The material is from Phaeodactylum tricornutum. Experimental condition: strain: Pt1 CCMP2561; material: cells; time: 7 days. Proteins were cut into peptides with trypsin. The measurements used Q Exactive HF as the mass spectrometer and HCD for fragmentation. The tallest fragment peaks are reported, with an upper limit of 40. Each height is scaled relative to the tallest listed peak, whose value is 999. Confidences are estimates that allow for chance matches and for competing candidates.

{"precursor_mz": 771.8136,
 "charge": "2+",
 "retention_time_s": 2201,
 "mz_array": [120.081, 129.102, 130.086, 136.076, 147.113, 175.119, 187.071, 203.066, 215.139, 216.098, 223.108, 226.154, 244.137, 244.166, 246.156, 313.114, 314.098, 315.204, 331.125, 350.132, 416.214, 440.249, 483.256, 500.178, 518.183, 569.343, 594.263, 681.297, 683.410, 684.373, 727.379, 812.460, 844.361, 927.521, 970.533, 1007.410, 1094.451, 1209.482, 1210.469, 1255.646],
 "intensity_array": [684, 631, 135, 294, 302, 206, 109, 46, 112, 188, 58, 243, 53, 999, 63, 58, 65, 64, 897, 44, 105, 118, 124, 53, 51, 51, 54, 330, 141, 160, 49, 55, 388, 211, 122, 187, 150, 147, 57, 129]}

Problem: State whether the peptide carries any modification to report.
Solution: Yes, modified as follows: carbamidomethylation on C9.

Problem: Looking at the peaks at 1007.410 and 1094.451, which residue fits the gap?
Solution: Measured gap 87.041 versus residue mass 87.032: a match to serine (S).

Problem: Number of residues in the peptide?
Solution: Length: 13 residues.

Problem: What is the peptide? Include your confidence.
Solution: EGFDSYYSC[+57.0215]STAR - 0.99

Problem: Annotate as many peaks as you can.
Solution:
- 120.081: immonium F
- 844.361: y7
- 681.297: y6
- 136.076: immonium Y
- 175.119: y1
- 1007.410: y8
- 1094.451: y9
- 1209.482: y10
- 187.071: b2
- 246.156: y2
- 594.263: y5
- 518.183: b5-H2O
- 350.132: internal FDS

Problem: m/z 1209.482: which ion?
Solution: m/z 1209.482, ion y10, the last 10 residues (DSYYSCSTAR), charge 1+.